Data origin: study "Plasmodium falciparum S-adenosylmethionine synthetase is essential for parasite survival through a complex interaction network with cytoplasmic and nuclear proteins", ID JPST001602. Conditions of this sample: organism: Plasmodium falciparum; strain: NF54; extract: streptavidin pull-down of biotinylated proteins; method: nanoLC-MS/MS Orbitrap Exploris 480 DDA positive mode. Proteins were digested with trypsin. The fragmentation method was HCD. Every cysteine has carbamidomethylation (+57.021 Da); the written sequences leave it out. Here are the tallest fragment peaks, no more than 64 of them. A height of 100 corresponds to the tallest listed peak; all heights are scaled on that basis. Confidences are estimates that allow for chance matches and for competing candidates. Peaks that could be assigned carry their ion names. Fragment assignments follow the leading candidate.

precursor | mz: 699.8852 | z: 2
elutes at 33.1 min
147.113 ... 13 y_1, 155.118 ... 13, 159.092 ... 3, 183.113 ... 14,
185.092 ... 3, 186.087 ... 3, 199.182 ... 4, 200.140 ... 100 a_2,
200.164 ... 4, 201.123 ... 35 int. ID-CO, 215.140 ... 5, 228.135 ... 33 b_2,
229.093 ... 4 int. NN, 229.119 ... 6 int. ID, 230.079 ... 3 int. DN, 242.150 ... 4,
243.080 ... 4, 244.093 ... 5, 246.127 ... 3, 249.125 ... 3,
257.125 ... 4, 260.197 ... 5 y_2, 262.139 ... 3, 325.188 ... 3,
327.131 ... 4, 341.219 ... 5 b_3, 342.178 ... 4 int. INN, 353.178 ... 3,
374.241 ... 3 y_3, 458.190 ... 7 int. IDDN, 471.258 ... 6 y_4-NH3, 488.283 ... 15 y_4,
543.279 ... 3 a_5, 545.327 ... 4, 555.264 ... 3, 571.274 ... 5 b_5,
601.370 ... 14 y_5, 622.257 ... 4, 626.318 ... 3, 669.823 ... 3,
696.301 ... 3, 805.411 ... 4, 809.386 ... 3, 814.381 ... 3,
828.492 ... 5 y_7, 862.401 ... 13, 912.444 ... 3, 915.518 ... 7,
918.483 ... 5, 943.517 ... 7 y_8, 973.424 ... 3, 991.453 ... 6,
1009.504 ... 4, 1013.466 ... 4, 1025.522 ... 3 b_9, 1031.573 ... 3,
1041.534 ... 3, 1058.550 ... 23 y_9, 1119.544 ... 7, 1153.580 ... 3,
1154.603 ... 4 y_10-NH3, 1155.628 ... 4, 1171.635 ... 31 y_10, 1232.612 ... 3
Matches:
- NIIDDNIINNIK - confident, 99%
PTMs: none; Monoisotopic mass: 1397.7514 Da; Bond coverage: 9 of 11; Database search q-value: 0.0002; Precursor neutral mass: 1397.756 Da; Stretches of unproven order: N1-I2, N6-I7